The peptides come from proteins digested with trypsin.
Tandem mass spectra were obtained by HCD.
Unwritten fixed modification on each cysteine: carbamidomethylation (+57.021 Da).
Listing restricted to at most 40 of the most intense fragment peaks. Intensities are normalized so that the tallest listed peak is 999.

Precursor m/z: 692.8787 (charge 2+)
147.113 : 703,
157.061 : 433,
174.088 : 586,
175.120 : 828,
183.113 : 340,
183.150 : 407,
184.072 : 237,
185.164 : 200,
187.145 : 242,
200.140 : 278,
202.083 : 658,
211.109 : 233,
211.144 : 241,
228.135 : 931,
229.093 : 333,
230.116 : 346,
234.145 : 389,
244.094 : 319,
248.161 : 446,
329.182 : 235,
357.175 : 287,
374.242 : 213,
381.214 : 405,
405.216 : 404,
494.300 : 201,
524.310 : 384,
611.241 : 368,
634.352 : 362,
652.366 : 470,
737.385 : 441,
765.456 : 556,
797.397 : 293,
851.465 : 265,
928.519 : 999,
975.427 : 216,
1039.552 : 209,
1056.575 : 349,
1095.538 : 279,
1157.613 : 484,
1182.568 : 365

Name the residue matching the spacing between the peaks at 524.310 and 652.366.
Between the peaks lies a gap of 128.056, matching glutamine (Q), for which the residue mass is 128.059.

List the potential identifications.
INTQYIQYITK
ID confidence: 99%

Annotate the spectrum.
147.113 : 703 [y1],
157.061 : 433 [unknown],
174.088 : 586 [unknown],
175.120 : 828 [unknown],
183.113 : 340 [unknown],
183.150 : 407 [unknown],
184.072 : 237 [unknown],
185.164 : 200 [unknown],
187.145 : 242 [unknown],
200.140 : 278 [a2],
202.083 : 658 [unknown],
211.109 : 233 [b2-NH3],
211.144 : 241 [unknown],
228.135 : 931 [b2],
229.093 : 333 [unknown],
230.116 : 346 [internal TQ],
234.145 : 389 [unknown],
244.094 : 319 [unknown],
248.161 : 446 [y2],
329.182 : 235 [b3],
357.175 : 287 [unknown],
374.242 : 213 [unknown],
381.214 : 405 [unknown],
405.216 : 404 [internal QYI],
494.300 : 201 [unknown],
524.310 : 384 [y4],
611.241 : 368 [unknown],
634.352 : 362 [y5-H2O],
652.366 : 470 [y5],
737.385 : 441 [unknown],
765.456 : 556 [y6],
797.397 : 293 [unknown],
851.465 : 265 [unknown],
928.519 : 999 [y7],
975.427 : 216 [unknown],
1039.552 : 209 [y8-NH3],
1056.575 : 349 [y8],
1095.538 : 279 [unknown],
1157.613 : 484 [y9],
1182.568 : 365 [unknown]

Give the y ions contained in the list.
y1, y2, y4, y5, y6, y7, y8 and y9.